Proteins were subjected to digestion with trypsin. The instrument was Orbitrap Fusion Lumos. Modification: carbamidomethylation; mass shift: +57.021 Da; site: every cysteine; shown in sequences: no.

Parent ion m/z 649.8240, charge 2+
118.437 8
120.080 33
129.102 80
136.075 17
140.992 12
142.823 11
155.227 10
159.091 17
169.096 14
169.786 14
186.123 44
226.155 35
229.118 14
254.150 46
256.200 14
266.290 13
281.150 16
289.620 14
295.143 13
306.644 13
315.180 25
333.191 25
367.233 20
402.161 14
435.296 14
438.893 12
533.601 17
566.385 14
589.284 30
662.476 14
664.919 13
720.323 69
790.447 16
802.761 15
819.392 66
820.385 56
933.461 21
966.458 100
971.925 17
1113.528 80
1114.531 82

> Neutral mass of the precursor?
Multiplying (m/z − 1.00728) by 2 gives a neutral mass of 1297.633 Da.

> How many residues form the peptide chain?
It contains 11 residues.

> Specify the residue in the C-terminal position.
Residue: arginine (R).

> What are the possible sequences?
GKFFVMWGGNR (0.99)

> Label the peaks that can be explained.
y5 = 589.284 | y5^2+ = 295.143 | y6 = 720.323 | y7 = 819.392 | y8 = 966.458 | y9 = 1113.528 | b2 = 186.123 | b3 = 333.191 | b2-17 = 169.096 | b3-18 = 315.180 | imm(F) = 120.080 | imm(W) = 159.091 | y9 M+1 = 1114.531

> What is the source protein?
Outermembrane protein (Fjoh_3514, A5FE38), residues 34 to 44.